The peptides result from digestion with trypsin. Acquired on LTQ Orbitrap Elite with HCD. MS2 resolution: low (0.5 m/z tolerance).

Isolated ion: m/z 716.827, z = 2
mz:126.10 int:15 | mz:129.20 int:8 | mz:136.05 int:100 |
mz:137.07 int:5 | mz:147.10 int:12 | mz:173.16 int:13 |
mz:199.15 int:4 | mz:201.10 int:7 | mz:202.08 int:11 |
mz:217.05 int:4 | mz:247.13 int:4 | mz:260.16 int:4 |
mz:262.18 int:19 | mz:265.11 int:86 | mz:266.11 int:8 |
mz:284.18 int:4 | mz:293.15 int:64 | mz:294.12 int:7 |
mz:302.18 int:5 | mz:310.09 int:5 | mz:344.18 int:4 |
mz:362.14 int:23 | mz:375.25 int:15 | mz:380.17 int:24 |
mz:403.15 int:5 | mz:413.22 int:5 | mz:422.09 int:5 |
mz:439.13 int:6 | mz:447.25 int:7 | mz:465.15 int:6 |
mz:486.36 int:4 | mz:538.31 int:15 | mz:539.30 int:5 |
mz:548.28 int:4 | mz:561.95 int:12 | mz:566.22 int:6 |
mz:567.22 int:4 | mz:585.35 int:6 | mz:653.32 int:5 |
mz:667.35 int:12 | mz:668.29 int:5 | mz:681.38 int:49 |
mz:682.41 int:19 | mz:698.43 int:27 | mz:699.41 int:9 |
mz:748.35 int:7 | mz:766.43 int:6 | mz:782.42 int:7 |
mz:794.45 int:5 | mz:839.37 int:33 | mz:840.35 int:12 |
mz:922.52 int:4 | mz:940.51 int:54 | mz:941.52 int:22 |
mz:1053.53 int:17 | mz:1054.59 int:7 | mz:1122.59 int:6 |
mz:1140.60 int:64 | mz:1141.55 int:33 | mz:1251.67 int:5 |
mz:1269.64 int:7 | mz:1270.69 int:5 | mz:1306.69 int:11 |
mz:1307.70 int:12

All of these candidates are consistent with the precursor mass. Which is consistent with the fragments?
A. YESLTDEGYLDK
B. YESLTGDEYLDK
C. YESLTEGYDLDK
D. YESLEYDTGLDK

The answer is B. Count of matched b and y ions: 11 for A, 14 for B, 11 for C and 9 for D.

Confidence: confident, 99%
Ion assignments:
147.10	y1
262.18	y2
375.25	y3
538.31	y4
667.35	y5
782.42	y6
839.37	y7
940.51	y8
1053.53	y9
1140.60	y10
1269.64	y11
293.15	b2
380.17	b3
766.43	b7
129.20	y1-H2O
922.52	y8-H2O
1122.59	y10-H2O
561.95	y10-H2O++
1251.67	y11-H2O
362.14	b3-H2O
748.35	b7-H2O
265.11	a2
566.22	a5
539.30	y4 isotope
668.29	y5 isotope
840.35	y7 isotope
941.52	y8 isotope
1054.59	y9 isotope
1141.55	y10 isotope
1270.69	y11 isotope